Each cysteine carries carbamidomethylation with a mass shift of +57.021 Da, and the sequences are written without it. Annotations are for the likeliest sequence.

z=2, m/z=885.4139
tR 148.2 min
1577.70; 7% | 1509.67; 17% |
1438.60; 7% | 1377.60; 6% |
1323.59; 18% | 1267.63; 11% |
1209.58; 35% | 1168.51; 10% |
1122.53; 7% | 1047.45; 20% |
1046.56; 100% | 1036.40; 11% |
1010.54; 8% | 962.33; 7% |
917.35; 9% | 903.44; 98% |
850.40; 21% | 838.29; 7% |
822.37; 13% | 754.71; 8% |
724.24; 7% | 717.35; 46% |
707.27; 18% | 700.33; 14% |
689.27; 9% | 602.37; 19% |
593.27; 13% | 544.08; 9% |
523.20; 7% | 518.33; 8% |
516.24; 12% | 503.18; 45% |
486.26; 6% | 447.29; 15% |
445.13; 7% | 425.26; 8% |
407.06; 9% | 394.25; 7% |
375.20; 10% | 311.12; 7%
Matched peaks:
y3: 375.20
b4: 447.29
y4-NH3: 486.26
y4: 503.18
y5: 602.37
y6-NH3: 700.33
b6-NH3: 707.27
y6: 717.35
b6: 724.24
b7-NH3: 850.40
y7: 903.44
b8-NH3: 1036.40
y8: 1046.56
y8 13C: 1047.45
b9: 1168.51
y9: 1209.58
b10: 1267.63
y10: 1323.59
b11-H2O: 1377.60
y11: 1438.60
y12: 1509.67
b13-H2O: 1577.70
Rank 1: FLADNYE(me)WDVQEAR
Assignment confidence: fairly high
Modified residues: methylation on E7
Error: +4.3 ppm
Explained intensity: 78%
Measured neutral mass: 1768.813 Da
Stretches of unproven order: F1-L2, E12-R14

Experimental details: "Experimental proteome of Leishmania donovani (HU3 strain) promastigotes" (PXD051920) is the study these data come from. The specimen is from Leishmania donovani. Sample conditions: strain: HU3; material: promastigote cells; time: mid-logarithmic growth phase; medium: RPMI with 10% fetal bovine serum and hemin. The digesting enzyme was trypsin. Spectra were acquired on LTQ Orbitrap Velos. Low-resolution MS/MS; allow 0.5 m/z on fragment masses.